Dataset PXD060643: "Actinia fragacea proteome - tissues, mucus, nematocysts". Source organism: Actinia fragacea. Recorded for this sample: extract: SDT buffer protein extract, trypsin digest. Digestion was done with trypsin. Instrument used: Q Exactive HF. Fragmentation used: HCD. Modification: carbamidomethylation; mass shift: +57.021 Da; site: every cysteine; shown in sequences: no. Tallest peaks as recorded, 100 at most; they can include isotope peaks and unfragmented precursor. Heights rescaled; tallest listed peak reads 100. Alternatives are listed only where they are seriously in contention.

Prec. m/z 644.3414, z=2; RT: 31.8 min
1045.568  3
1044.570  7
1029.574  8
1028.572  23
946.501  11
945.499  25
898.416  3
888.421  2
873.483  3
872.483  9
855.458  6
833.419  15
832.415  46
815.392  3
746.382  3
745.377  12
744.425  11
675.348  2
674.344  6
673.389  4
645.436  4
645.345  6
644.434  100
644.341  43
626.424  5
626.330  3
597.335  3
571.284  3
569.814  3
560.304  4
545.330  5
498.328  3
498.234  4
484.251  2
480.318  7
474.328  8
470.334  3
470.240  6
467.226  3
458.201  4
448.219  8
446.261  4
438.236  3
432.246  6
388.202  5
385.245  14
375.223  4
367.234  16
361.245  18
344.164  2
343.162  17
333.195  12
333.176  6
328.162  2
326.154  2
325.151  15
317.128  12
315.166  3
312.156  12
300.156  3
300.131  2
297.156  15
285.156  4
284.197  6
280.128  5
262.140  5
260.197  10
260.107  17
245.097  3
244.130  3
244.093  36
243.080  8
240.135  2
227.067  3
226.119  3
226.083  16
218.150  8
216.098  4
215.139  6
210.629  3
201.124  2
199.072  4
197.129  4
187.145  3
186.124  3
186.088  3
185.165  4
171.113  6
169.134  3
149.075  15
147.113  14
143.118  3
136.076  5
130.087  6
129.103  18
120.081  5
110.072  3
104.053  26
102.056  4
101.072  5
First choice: MQGVQAQLVDAK
Probability: 99%
Monoisotopic mass: 1286.6653 Da
Precursor error: +2.3 ppm
Share of listed intensity explained: 29%
Backbone bonds with an ion: 10 of 11
Protein match: Myosin-10-like (LOC116307794, A0A6P8J216)
Residues: 1354-1365
Peptide ends: one end was not made by the enzyme
Ion assignments: 644.341 (precursor²⁺), 104.053 (imm M), 1028.572 (y_10), 129.103 (y_1-H2O), 260.107 (b_2), 147.113 (y_1), 317.128 (b_3), 744.425 (y_7), 872.483 (y_8), 218.150 (y_2), 1029.574 (y_10 13C), 243.080 (b_2-NH3), 432.246 (y_4), 130.087 (y_1-NH3), 333.176 (y_3), 855.458 (y_8-NH3), 101.072 (imm Q), 545.330 (y_5), 673.389 (y_6), 285.156 (int(QGV)), 569.814 (y_11-H2O²⁺), 315.166 (y_3-H2O), 873.483 (y_8 13C), 328.162 (int(QAQ)), 201.124 (y_2-NH3)